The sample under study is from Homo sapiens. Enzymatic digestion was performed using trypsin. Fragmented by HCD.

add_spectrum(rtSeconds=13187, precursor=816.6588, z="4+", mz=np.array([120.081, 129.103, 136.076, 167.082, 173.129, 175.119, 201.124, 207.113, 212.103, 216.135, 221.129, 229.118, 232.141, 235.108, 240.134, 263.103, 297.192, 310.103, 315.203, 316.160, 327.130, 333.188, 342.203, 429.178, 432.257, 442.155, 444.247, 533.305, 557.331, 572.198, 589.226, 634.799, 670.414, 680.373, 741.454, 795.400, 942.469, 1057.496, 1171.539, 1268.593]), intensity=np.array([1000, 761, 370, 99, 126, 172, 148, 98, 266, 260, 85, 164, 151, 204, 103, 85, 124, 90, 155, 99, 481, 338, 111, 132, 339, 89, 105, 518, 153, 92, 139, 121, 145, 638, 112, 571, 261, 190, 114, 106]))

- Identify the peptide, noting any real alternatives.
  SKVELIAYFEKVGDTSLDPNDFDFTVTGR (firm, 99%)

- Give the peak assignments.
  F immonium at 120.081, Y immonium at 136.076, internal SL-CO at 173.129, y1 at 175.119, internal SL at 201.124, internal AY-CO at 207.113, internal PN at 212.103, b2 at 216.135, internal VE at 229.118, y2 at 232.141, internal AY at 235.108, internal DF at 263.103, b3-H2O at 297.192, b3 at 315.203, y3-NH3 at 316.160, internal DPN at 327.130, y3 at 333.188, internal VEL at 342.203, y4 at 432.257, internal DPND at 442.155, b4 at 444.247, y5 at 533.305, b5 at 557.331, internal PNDFD at 589.226, y11²⁺ at 634.799, b6 at 670.414, y6 at 680.373, b7 at 741.454, y7 at 795.400, y8 at 942.469, y9 at 1057.496, y10 at 1171.539, y11 at 1268.593